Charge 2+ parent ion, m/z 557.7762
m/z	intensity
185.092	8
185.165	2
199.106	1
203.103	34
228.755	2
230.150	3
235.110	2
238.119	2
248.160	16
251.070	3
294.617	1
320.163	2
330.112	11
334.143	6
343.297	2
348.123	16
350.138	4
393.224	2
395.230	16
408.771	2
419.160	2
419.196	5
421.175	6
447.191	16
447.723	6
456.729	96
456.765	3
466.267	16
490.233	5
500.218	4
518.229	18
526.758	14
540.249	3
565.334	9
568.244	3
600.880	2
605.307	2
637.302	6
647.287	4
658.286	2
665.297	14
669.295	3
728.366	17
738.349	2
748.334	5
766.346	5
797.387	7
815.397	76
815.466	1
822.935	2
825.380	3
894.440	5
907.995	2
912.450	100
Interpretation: TTPSM[+31.9898]VAFTK, good, 85%
Formula: C48H79N11O17S
Calculated monoisotopic mass: 1113.5376 Da
Intensity explained: 85%
Cleavages seen: 7 of 9
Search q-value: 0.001
Protein match: Chaperone protein DnaK (dnaK, Q8KEP3)
Location: 35-44
Precursor neutral mass: 1113.538 Da
Residues whose order the peaks leave open: T9-K10
Peak assignments: 185.092 b2-H2O | 199.106 internal TP | 203.103 b2 | 230.150 y2-H2O | 248.160 y2 | 251.070 internal SM[+31.9898] | 320.163 internal AFT | 330.112 internal PSM[+31.9898]-H2O | 334.143 internal M[+31.9898]VA | 348.123 internal PSM[+31.9898] | 350.138 internal SM[+31.9898]V | 395.230 y3 | 421.175 internal SM[+31.9898]VA | 447.191 internal PSM[+31.9898]V | 447.723 y8-H2O^2 | 456.729 y8^2 | 466.267 y4 | 518.229 internal PSM[+31.9898]VA | 565.334 y5 | 665.297 internal PSM[+31.9898]VAF | 728.366 y6 | 797.387 y7-H2O | 815.397 y7 | 894.440 y8-H2O | 912.450 y8

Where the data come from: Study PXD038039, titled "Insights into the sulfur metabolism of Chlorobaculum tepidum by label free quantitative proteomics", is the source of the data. The analysed material came from Chlorobaculum tepidum TLS. Recorded for this sample: material: extracellular sulfur globules; time: 20 hours post incubation. Proteins were digested with trypsin. For these spectra the fragmentation method was HCD.